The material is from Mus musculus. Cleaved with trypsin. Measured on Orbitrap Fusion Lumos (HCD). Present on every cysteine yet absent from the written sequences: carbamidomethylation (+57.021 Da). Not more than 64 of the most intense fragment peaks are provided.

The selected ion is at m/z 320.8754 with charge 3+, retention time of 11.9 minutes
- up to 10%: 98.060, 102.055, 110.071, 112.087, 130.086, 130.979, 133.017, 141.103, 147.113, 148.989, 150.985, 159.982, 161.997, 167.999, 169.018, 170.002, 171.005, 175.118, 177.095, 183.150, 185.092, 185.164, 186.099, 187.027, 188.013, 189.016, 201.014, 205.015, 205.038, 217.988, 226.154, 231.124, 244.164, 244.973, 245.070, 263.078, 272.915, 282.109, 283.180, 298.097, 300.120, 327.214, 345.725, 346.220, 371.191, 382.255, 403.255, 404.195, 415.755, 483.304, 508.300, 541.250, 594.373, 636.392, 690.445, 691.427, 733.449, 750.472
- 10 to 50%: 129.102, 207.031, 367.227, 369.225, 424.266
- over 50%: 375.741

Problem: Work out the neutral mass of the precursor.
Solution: (m/z − 1.00728) × 3 = 959.604 Da.

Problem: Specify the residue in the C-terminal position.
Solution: Arginine [R].

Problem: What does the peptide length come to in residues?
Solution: Peptide length = 8 residues.

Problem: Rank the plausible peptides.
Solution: IPPKRPPR (confident)

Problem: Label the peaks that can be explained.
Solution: 112.087 -> immonium R-NH3; 175.118 -> y1; 183.150 -> a2; 226.154 -> internal-PK; 283.180 -> y7(3+); 327.214 -> y5(2+); 367.227 -> y6-NH3(2+); 369.225 -> y3; 375.741 -> y6(2+); 382.255 -> internal-PKR; 415.755 -> y7-NH3(2+); 424.266 -> y7(2+); 508.300 -> y4-NH3; 636.392 -> y5-NH3; 733.449 -> y6-NH3; 750.472 -> y6